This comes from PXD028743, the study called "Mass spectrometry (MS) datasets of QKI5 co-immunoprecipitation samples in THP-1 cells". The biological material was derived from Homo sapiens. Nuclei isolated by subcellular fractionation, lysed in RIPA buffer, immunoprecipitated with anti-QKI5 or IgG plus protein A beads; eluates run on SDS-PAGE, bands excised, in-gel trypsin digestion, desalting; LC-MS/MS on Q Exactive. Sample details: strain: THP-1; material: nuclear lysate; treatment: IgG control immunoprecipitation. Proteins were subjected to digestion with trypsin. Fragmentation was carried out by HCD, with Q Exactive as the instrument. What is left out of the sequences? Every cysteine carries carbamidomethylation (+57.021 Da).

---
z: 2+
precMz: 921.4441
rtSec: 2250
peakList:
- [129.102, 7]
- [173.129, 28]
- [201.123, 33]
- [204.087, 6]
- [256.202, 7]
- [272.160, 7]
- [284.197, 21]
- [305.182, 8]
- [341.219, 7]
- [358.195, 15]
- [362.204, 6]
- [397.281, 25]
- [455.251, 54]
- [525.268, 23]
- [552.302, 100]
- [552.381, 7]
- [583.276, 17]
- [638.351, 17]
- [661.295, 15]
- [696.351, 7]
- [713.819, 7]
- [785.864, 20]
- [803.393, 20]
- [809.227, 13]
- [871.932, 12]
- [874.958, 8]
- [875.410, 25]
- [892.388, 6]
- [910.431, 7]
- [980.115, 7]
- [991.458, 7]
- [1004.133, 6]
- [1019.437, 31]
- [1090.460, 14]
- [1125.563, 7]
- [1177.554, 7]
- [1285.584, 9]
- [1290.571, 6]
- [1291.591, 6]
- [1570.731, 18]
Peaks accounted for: 358.20 [y3 +PEL], 455.25 [y4 +P], 552.30 [y5 +P], 910.43 [y8 +PTC], 1125.56 [y10 +SK], 1285.58 [y11 +C], 1570.73 [y14 +PST], 785.86 [y14++], 201.12 [b2 +TV], 272.16 [b3 +A], 1290.57 [b12], 173.13 [a2], 661.30 [int PSTCSK]
Peptide call: TVAPSTCSKPTCPPPEL - near certain
PTMs: only the fixed ones | Formula: C78H128N20O27S2 | Precursor mass error: +2.0 ppm | Bonds covered: 8 of 16 | Observed mass: 1840.874 Da | Cleavage: one end was not made by the enzyme | Residues the ladder does not order: T1-V2, P4-T6, S8-K9, P10-C12, P15-L17